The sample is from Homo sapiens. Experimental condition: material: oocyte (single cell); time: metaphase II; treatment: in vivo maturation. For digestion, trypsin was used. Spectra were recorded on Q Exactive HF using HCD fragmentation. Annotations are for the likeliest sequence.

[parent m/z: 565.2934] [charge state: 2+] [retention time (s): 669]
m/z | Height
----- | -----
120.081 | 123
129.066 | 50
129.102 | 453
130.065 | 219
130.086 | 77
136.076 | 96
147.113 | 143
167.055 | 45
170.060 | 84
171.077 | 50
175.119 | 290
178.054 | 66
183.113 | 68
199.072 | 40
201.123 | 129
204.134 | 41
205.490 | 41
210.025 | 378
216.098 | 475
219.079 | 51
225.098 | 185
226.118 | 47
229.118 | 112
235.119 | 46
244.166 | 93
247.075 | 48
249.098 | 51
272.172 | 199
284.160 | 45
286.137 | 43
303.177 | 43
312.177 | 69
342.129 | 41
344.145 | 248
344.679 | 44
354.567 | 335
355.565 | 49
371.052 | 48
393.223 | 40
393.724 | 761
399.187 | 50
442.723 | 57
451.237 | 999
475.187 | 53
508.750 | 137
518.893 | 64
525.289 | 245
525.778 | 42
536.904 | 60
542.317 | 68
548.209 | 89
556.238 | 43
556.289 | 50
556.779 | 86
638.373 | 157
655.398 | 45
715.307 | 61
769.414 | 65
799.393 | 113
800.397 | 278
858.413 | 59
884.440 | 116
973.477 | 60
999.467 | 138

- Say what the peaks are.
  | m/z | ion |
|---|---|
| 175.12 | y1 |
| 272.17 | y2 |
| 542.32 | y4 |
| 655.40 | y5 |
| 393.72 | y6++ |
| 451.24 | y7++ |
| 508.75 | y8++ |
| 229.12 | b2 |
| 344.15 | b3 |
| 475.19 | b4 |
| 858.41 | b7 |
| 525.29 | y4-NH3 |
| 638.37 | y5-NH3 |
| 769.41 | y6-NH3 |
| 884.44 | y7-NH3 |
| 442.72 | y7-NH3++ |
| 999.47 | y8-NH3 |
| 201.12 | a2 |
| 556.29 | parent-H2O++ |
| 556.78 | parent-NH3++ |
| 219.08 | internal-DM-CO |
| 247.08 | internal-DM |

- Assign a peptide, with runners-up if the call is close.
  - LDDMINRPR, probability 0.99

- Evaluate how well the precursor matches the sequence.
  Calculated m/z: 565.2928; error: +1.1 ppm.

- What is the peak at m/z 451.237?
  At m/z 451.237 the ion is y7++, which denotes the last 7 residues (DMINRPR), charge 2+.

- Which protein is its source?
  Ubiquitin carboxyl-terminal hydrolase 9X (USP9X, Q93008), residues 75 to 83; number of other genes with the same peptide: 1.

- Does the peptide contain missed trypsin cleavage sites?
  Zero missed sites.